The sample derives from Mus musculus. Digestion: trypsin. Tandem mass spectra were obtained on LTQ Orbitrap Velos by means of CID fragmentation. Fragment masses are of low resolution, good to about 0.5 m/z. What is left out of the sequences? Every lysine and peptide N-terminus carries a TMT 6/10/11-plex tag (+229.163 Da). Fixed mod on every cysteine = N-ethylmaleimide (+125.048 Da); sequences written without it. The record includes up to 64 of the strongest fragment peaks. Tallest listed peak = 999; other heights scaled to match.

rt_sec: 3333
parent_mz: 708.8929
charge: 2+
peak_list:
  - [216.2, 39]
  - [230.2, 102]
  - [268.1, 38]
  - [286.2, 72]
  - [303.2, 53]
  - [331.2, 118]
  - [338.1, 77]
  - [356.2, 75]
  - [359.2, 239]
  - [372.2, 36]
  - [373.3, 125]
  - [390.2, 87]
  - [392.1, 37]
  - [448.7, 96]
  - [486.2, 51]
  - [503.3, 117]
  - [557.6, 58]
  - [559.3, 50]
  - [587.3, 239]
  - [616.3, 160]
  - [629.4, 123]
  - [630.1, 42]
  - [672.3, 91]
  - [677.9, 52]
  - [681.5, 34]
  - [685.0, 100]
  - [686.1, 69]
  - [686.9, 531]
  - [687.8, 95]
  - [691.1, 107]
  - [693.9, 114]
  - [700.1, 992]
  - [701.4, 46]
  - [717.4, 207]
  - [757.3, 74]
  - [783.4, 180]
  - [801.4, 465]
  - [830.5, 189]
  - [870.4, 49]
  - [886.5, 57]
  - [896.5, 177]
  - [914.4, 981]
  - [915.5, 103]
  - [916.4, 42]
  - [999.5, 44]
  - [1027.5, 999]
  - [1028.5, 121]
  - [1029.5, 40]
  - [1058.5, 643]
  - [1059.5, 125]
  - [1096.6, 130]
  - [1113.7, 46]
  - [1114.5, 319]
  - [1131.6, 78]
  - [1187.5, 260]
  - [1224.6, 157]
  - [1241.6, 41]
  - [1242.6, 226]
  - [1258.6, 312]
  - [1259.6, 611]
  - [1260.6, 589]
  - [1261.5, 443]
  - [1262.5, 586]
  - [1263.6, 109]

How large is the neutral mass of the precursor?
Taking the proton mass 1.00728 off the m/z and then multiplying by 2 gives 1415.771 Da.

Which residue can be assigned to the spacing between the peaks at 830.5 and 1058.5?
The gap is 228.0, which matches cysteine (C) with N-ethylmaleimide, residue mass 228.1.

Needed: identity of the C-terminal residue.
The residue is arginine (R).

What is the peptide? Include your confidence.
ECLTLLSQR (very high)

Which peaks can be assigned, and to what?
1027.5 → b6
700.1 → precursor-H2O++
914.4 → b5
1058.5 → y8
801.4 → b4
1114.5 → b7
587.3 → b2
359.2 → b1
1242.6 → b8
717.4 → y6
830.5 → y7
783.4 → b4-H2O
616.3 → y5
1224.6 → b8-H2O
1096.6 → b7-H2O
1059.5 → y8 M+1
1028.5 → b6 M+1
331.2 → a1
503.3 → y4
915.5 → b5 M+1
672.3 → a3
390.2 → y3
286.2 → y2-NH3
886.5 → a5
303.2 → y2
486.2 → y4-NH3
559.3 → a2
999.5 → a6
372.2 → y3-H2O